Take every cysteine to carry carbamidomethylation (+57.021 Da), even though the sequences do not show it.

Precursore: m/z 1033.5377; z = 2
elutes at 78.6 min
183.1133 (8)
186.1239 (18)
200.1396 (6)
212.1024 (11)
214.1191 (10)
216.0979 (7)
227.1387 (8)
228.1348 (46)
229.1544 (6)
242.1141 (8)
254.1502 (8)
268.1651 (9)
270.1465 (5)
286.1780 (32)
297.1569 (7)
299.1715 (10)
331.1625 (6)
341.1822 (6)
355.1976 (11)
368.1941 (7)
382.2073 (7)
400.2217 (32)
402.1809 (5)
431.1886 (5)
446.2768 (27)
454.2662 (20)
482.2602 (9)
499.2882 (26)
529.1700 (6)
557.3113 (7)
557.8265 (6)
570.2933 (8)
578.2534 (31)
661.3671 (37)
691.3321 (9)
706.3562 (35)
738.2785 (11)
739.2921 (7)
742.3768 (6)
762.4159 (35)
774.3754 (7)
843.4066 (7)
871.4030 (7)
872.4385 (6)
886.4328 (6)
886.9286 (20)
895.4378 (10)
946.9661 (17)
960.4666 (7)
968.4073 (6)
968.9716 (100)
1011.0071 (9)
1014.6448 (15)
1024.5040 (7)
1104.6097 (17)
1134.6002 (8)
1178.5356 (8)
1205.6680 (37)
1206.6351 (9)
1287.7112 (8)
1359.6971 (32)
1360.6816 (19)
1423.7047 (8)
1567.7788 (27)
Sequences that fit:
* TALNVSGSMTAGTLTSQWLK (confidence 0.90)
Elemental formula: C89H148N24O30S | Calculated monoisotopic mass: 2065.0514 Da | Share of listed intensity explained: 34% | Precursor neutral mass: 2065.061 Da
Interpreted peaks: b3-H2O = 268.1651; b3 = 286.1780; int ALN = 299.1715; int VSGS = 331.1625; b4-H2O = 382.2073; b4 = 400.2217; int SQW = 402.1809; y3 = 446.2768; b5-NH3 = 482.2602; b5 = 499.2882; y4-NH3 = 557.3113; y5 = 661.3671; y6 = 762.4159; b9-H2O = 843.4066; y10 = 1104.6097; y11 = 1205.6680; y15 = 1567.7788

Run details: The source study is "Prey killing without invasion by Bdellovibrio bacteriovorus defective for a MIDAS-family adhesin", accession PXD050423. Protease for the digest: trypsin. The peptide ions were fragmented by HCD; the mass spectrometer was Q Exactive.